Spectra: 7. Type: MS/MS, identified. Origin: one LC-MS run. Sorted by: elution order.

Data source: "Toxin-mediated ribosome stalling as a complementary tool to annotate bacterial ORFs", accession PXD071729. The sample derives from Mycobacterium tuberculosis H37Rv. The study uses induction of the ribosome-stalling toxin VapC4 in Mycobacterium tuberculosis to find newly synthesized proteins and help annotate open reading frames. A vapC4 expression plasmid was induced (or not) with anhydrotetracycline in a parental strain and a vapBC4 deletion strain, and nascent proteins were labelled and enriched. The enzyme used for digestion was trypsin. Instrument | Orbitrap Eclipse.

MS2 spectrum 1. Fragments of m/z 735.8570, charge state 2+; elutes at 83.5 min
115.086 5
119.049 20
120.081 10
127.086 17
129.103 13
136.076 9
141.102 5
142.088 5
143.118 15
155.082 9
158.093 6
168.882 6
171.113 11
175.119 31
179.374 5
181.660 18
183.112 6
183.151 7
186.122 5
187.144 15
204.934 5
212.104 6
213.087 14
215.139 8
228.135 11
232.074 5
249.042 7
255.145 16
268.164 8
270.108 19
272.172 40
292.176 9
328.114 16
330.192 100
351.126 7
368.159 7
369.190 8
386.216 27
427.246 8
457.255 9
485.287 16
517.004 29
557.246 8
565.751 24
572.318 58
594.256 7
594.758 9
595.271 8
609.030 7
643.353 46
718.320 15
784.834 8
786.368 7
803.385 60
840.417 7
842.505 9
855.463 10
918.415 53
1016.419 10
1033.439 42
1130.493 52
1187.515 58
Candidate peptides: {"LGIGPDDC[Carbamidomethyl]ASVNPR": "99%"}
Bonds covered: 12 of 13
Explained peaks: 127.086: int. GP-CO | 143.118: a2 | 155.082: int. GP | 158.093: y1-NH3 | 171.113: b2 | 175.119: y1 | 212.104: int. NP | 213.087: int. PD | 228.135: int. GIG | 232.074: int. C[Carbamidomethyl]A | 255.145: y2-NH3 | 268.164: int. IGP | 270.108: int. GPD | 272.172: y2 | 328.114: int. PDD | 369.190: y3-NH3 | 386.216: y3 | 485.287: y4 | 565.751: y10^2 | 572.318: y5 | 594.256: y11^2 | 594.758: y11^2 13C | 643.353: y6 | 803.385: y7 | 918.415: y8 | 1016.419: y9-NH3 | 1033.439: y9 | 1130.493: y10 | 1187.515: y11

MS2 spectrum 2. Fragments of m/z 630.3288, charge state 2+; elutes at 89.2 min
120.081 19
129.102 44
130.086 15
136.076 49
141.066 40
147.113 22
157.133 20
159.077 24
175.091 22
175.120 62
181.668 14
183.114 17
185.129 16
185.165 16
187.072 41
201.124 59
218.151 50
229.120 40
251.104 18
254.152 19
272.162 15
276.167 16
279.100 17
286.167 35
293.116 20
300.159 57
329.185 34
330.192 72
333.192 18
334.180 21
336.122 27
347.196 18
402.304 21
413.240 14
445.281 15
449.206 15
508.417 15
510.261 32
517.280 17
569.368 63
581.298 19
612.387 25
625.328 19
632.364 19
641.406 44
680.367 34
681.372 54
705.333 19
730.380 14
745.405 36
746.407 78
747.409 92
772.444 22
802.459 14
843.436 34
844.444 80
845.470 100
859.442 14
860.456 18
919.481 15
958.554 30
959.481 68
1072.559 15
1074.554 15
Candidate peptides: {"MAGEVMPVVQAK": "90%"}
Bonds covered: 5 of 11
Explained peaks: 129.102: y1-H2O | 130.086: y1-NH3 | 147.113: y1 | 175.091: a2 | 201.124: y2-NH3 | 218.151: y2 | 329.185: y3-NH3 | 445.281: y4 | 641.406: y6 | 772.444: y7
Looks chimeric with: ADIDYGLYEAK, charge 2, m/z 629.30; its peaks: 187.072: b2 | 300.159: b3 | 347.196: y3 | 510.261: y4 | 680.367: y6 | 843.436: y7

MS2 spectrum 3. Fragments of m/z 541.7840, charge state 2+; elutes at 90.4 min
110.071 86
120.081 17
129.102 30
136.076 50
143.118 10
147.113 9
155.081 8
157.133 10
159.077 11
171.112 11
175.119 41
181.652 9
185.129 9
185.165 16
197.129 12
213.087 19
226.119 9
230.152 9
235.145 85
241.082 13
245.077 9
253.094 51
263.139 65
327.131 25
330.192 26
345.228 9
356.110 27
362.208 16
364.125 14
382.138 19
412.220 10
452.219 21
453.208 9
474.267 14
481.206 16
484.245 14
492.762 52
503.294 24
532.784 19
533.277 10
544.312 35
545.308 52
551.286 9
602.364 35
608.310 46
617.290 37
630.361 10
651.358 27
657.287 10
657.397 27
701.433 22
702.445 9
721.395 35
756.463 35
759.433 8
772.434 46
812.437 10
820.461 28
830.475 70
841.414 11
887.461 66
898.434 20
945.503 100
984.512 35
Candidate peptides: {"HDEVVSAAVR": "99%"}
Bonds covered: 7 of 9
Explained peaks: 110.071: H immonium | 175.119: y1 | 253.094: b2 | 345.228: y3 | 364.125: b3-H2O | 382.138: b3 | 453.208: a4 | 481.206: b4 | 503.294: y5 | 532.784: p-H2O^2 | 533.277: p-NH3^2 | 602.364: y6 | 701.433: y7 | 830.475: y8 | 945.503: y9
Looks chimeric with: VYVIGVGM[Oxidation]TK, charge 2, m/z 541.80; its peaks: 147.113: y1 | 263.139: b2 | 362.208: b3 | 452.219: y4 | 551.286: y5 | 608.310: y6 | 721.395: y7 | 820.461: y8

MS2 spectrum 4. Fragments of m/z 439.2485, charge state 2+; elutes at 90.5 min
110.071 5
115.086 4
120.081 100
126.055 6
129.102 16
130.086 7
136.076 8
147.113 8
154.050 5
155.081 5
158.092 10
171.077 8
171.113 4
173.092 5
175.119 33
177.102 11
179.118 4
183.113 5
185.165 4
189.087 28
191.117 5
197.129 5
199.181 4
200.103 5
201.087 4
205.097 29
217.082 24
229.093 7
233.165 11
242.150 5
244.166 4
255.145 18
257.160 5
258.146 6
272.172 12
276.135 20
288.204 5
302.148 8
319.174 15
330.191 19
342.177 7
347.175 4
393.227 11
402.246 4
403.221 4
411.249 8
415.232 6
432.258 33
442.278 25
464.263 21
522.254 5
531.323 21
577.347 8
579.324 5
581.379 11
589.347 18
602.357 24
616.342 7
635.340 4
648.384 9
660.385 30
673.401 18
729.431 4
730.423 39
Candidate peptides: {"FGAAVLGSR": "99%"}
Bonds covered: 8 of 8
Explained peaks: 120.081: F immonium | 158.092: y1-NH3 | 171.113: int. AV | 175.119: y1 | 177.102: a2 | 200.103: int. GAA | 205.097: b2 | 242.150: int. AAV | 257.160: y5-H2O^2 | 258.146: int. LGS | 276.135: b3 | 302.148: y3-NH3 | 319.174: y3 | 347.175: b4 | 415.232: y4-NH3 | 432.258: y4 | 531.323: y5 | 602.357: y6 | 616.342: b7 | 673.401: y7 | 730.423: y8

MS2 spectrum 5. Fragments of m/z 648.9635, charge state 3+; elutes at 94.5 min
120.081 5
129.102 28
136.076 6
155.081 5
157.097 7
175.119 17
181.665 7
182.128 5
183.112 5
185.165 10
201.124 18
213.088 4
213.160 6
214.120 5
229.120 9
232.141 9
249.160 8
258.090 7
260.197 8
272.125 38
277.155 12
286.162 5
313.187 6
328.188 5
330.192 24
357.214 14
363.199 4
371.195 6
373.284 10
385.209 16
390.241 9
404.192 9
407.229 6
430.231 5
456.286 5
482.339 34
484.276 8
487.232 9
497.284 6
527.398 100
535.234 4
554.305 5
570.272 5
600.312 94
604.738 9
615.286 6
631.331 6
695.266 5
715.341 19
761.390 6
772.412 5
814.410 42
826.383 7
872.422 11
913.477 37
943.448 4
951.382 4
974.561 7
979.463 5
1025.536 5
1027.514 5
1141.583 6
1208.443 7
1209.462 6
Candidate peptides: {"GVGVVIPDPC[Carbamidomethyl]QQC[Carbamidomethyl]MGDGR": "90%"}
Bonds covered: 10 of 17
Explained peaks: 129.102: a2 | 157.097: b2 | 175.119: y1 | 214.120: b3 | 232.141: y2 | 313.187: b4 | 404.192: y4 | 535.234: y5 | 604.738: y10^2 | 695.266: y6 | 951.382: y8 | 1208.443: y10

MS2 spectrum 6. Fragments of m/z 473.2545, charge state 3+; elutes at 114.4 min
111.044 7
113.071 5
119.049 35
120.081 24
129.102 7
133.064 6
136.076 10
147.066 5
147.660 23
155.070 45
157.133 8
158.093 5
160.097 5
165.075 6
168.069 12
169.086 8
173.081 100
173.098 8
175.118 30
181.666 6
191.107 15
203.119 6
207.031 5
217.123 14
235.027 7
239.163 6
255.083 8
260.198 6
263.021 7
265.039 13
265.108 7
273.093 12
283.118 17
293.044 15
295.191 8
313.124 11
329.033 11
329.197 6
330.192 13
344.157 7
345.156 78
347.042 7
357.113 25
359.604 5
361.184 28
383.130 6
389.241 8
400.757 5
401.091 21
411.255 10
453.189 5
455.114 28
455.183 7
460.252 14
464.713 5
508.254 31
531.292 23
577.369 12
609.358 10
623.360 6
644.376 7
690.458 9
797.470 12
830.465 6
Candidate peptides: {"GMTNAISVLAVADR": "90%"}
Bonds covered: 6 of 13
Explained peaks: 158.093: y1-NH3 | 175.118: y1 | 344.157: y3-NH3 | 361.184: y3 | 460.252: y4 | 531.292: y5 | 644.376: y6 | 830.465: y8

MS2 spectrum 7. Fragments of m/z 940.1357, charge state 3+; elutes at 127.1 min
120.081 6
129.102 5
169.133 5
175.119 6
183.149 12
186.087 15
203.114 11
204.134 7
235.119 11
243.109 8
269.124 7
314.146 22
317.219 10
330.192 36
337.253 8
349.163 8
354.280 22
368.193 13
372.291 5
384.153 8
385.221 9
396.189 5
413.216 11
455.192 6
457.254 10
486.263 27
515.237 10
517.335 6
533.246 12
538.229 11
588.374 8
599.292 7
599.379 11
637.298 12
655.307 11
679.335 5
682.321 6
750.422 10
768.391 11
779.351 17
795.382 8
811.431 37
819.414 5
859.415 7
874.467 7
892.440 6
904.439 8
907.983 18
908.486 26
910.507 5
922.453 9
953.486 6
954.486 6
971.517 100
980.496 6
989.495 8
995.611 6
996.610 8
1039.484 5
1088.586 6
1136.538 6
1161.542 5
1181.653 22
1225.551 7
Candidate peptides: {"AGGQVWLM[Oxidation]PHNPAFDPIPGNDATVLGK": "90%"}
Bonds covered: 12 of 26
Explained peaks: 120.081: F immonium | 129.102: y1-H2O | 186.087: b3 | 204.134: y2 | 243.109: int. GGQ | 269.124: int. PGN | 314.146: b4 | 317.219: y3 | 349.163: int. PHN | 384.153: int. PGND | 385.221: a5 | 396.189: b5-NH3 | 413.216: b5 | 455.192: int. PGNDA | 486.263: y10^2 | 517.335: y5 | 588.374: y6 | 599.292: b6 | 679.335: b13-H2O^2 | 859.415: b8 | 874.467: y9 | 954.486: y10-NH3 | 971.517: y10 | 980.496: y19^2 | 1181.653: y12